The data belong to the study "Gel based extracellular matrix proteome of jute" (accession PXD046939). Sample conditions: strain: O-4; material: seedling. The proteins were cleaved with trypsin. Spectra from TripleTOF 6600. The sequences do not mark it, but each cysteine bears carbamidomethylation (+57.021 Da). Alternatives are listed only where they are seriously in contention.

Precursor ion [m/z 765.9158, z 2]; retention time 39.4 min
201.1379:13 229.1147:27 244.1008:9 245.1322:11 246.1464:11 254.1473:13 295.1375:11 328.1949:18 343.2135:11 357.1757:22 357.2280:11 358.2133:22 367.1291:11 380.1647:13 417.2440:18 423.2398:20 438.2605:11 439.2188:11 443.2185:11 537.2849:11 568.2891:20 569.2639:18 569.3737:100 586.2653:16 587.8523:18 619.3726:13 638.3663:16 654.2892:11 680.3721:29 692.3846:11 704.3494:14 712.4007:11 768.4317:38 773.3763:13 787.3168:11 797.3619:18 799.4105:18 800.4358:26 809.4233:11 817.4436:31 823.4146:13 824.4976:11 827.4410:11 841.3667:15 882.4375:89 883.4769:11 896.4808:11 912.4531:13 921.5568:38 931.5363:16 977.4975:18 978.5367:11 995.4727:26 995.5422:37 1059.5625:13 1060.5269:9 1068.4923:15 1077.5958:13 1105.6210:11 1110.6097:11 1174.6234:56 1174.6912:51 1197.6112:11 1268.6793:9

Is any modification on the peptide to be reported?
None to report.

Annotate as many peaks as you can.
b2 229.1147
b3 357.1757
internal PFL 358.2133
y4 417.2440
y10²⁺ 587.8523
y6 704.3494
y7-H2O 799.4105
y7-NH3 800.4358
b7-H2O 809.4233
y7 817.4436
b7 827.4410
y9-H2O 1059.5625
y9 1077.5958
y10 1174.6912
b11-NH3 1268.6793

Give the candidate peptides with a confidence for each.
LDQPFLLTWNGVK - 0.99